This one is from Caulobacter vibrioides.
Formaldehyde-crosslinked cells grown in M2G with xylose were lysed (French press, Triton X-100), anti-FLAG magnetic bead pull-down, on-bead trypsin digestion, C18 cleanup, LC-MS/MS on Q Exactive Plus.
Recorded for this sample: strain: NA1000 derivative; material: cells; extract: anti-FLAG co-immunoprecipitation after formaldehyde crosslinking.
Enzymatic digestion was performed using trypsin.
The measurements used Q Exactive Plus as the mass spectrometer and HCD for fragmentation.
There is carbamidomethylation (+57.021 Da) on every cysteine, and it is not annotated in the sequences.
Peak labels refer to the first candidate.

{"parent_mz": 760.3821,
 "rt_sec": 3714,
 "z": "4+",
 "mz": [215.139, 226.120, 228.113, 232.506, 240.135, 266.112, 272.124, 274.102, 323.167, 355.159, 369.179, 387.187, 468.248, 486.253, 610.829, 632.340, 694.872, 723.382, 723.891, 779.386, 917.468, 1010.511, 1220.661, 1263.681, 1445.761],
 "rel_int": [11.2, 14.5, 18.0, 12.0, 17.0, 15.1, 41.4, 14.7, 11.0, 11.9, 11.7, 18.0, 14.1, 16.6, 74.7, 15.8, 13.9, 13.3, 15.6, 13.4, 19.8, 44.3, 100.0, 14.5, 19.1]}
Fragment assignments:
ion	m/z
y9+	1010.511
y11+ +PI	1220.661
y11++	610.829
y13++ +PA	694.872
y14+ +G	1445.761
y14++	723.382
y18++	917.468
b3+ +VGD	272.124
b5+ +TL	486.253
y15-NH3++	779.386
b4-H2O+	355.159
b5-H2O+	468.248
TL internal	215.139
GPA internal	226.120
PAA internal	240.135
GDT internal	274.102
GDTL internal	387.187
Best match: VGDTLPAATFMTSTAEGPAPISTDDIFKGK - toss-up, 60%; alternatively another sequence or form - toss-up, 40%